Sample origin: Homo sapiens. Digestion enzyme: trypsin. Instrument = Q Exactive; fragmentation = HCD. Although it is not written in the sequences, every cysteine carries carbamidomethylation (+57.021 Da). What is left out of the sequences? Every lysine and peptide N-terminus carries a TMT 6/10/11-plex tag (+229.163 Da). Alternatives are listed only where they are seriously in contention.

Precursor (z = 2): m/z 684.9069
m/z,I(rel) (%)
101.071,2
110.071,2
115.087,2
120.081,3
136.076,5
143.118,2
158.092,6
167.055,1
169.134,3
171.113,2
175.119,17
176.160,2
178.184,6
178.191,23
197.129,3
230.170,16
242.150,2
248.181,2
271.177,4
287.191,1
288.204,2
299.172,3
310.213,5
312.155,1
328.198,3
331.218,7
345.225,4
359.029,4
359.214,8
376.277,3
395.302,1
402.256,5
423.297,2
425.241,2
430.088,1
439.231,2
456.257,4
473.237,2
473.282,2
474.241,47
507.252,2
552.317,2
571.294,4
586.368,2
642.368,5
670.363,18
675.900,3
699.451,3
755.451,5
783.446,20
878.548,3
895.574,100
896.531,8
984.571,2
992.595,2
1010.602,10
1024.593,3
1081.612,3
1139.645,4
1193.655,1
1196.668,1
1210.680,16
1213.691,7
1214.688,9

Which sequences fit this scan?
1. EDPVLLQGIR, 0.99

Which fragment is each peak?
imm(Q) 101.07; internal GI-CO 143.12; y1-NH3 158.09; internal PV-CO 169.13; internal GI 171.11; y1 175.12; internal PV 197.13; whole tag 230.17; internal LQ 242.15; y2-NH3 271.18; y2 288.20; internal LQG 299.17; internal PVL 310.21; internal DPV 312.16; y3-NH3 328.20; a1 331.22; y3 345.23; b1 359.21; internal PVLL 423.30; internal DPVL 425.24; y4-NH3 456.26; y4 473.28; b2 474.24; b3 571.29; y5 586.37; a4 642.37; b4 670.36; p-H2O++ 675.90; y6 699.45; a5 755.45; b5 783.45; y8-NH3 878.55; y8 895.57; b6 896.53; y9-H2O 992.60; y9 1010.60; b7 1024.59; b8 1081.61